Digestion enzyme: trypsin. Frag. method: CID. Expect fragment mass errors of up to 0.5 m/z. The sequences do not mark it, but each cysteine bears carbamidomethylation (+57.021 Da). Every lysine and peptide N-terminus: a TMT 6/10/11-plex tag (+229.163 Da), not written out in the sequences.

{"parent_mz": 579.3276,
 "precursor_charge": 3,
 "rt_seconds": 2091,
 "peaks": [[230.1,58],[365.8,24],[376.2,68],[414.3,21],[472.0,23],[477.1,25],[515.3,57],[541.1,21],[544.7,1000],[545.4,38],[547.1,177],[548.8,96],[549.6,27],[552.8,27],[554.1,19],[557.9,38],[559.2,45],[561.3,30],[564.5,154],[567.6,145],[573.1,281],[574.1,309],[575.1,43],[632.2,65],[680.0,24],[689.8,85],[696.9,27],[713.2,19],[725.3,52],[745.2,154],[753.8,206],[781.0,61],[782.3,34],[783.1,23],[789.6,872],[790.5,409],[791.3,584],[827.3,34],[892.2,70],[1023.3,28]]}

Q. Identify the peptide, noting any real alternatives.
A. GGGACLFNRPTK [99%]

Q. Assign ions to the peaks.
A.
365.8 y4++
376.2 y1
472.0 b4
477.1 y2
552.8 y7++
574.1 y3
575.1 y3 isotope
632.2 b5
696.9 y10++
725.3 y11++
745.2 b6
827.3 y5-NH3
892.2 b7

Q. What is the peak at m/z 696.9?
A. m/z 696.9 is due to y10++, that is, the last 10 residues (GACLFNRPTK), charge 2+.

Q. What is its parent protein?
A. Disintegrin and metalloproteinase domain-containing protein 23 (Adam23, Q9R1V7), residues 484 to 495.

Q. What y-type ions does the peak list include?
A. y1, y2, y3, y4, y7, y10 and y11.

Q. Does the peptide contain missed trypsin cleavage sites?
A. Count: 0.